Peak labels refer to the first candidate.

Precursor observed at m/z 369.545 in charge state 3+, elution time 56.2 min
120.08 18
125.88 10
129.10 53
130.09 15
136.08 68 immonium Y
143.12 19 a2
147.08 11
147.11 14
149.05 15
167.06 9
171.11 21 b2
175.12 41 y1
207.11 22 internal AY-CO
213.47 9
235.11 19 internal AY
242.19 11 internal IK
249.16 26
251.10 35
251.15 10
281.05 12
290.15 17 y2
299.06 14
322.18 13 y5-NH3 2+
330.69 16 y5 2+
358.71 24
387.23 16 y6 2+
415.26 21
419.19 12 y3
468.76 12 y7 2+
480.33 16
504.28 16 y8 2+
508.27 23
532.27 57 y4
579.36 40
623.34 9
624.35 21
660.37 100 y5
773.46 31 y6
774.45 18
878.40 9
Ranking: {"VAYIKLEDR": "99%"}
Modified residues: none | Monoisotopic mass: 1105.6132 Da | Matched intensity: 53% | Protein match: Adaptin ear-binding coat-associated protein 2 (Necap2, Q9D1J1) | Location: 54-62 | Species: Mus musculus | Neutral mass: 1105.613 Da | Stretches of unproven order: none

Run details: The specimen is from Mus musculus. Digestion: trypsin. For these measurements the instrument was Orbitrap Exploris 480 and fragmentation was done by HCD.